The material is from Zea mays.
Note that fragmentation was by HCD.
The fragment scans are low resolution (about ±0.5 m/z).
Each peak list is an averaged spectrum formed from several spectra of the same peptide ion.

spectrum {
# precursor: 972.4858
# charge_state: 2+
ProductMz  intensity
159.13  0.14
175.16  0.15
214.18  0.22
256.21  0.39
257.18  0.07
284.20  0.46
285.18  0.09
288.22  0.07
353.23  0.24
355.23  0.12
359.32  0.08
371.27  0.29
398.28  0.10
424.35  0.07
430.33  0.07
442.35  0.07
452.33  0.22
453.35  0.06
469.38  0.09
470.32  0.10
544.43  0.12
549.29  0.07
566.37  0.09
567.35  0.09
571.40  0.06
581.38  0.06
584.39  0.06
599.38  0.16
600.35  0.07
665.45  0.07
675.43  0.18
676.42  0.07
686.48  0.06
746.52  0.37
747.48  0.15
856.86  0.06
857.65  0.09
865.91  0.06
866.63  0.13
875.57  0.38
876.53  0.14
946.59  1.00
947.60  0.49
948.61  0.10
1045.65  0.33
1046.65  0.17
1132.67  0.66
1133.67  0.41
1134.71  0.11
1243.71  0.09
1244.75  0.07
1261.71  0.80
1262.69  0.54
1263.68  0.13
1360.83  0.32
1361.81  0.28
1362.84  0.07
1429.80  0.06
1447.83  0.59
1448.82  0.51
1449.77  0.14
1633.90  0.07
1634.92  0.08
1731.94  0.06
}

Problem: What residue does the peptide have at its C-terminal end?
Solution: The residue is arginine (R).

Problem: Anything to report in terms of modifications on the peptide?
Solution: None to report.

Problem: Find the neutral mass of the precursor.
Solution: 1942.957 Da, the result of (m/z minus 1.00728) times 2.

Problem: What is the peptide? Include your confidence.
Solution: VNPWSVESVAEAMNAALR
Confidence: secure

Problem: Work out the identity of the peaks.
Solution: imm. W 159.13; y1 175.16; b2 214.18; y2 288.22; y3 359.32; y4 430.33; a4 469.38; y5 544.43; b5-H2O 566.37; b5 584.39; b6-H2O 665.45; y6 675.43; y6+i 676.42; y7 746.52; y7+i 747.48; y16²⁺ 865.91; y8 875.57; y8+i 876.53; y9 946.59; y9+i 947.60; y10 1045.65; y10+i 1046.65; y11 1132.67; y11+i 1133.67; y12-H2O 1243.71; y12 1261.71; y12+i 1262.69; y13 1360.83; y13+i 1361.81; y14-H2O 1429.80; y14 1447.83; y14+i 1448.82; y15 1633.90; y15+i 1634.92

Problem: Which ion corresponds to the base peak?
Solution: It is y9 at m/z 946.59: the last 9 residues (AEAMNAALR), charge 1+.

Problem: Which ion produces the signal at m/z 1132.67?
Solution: Assignment for m/z 1132.67: y11, i.e. the last 11 residues (SVAEAMNAALR), charge 1+.

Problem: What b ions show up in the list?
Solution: b2 and b5.